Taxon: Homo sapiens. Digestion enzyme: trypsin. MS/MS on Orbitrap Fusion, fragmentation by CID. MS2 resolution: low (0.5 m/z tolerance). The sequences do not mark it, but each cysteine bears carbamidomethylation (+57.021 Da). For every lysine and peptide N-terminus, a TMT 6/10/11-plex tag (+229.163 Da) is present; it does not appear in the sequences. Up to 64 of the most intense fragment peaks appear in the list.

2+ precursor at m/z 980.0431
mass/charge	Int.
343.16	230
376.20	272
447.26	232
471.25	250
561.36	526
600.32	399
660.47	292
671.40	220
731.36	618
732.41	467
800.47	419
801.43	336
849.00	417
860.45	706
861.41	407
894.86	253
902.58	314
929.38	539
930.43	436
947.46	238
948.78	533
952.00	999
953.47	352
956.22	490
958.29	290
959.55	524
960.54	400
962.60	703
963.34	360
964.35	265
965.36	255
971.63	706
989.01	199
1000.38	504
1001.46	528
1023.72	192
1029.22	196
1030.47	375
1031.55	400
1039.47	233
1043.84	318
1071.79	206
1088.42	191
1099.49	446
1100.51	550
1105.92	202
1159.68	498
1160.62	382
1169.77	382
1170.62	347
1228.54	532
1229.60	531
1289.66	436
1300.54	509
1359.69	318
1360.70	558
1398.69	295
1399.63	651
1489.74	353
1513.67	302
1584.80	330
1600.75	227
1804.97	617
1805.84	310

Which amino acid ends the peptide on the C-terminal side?
Lysine (K).

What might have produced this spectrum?
LQEAEEAVEAVNAK 99%

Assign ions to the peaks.
343.16: b1
376.20: y1
447.26: y2
471.25: b2
561.36: y3
600.32: b3
660.47: y4
671.40: b4
731.36: y5
800.47: b5
860.45: y6
861.41: y6+i
929.38: b6
959.55: y7
960.54: y7+i
1000.38: b7
1030.47: y8
1099.49: b8
1159.68: y9
1160.62: y9+i
1228.54: b9
1359.69: y11
1398.69: b11

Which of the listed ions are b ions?
b1, b2, b3, b4, b5, b6, b7, b8, b9 and b11.

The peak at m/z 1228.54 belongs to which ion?
The peak at m/z 1228.54 belongs to b9, i.e. the first 9 residues (LQEAEEAVE), charge 1+.

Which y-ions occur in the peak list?
y1, y2, y3, y4, y5, y6, y7, y8, y9 and y11.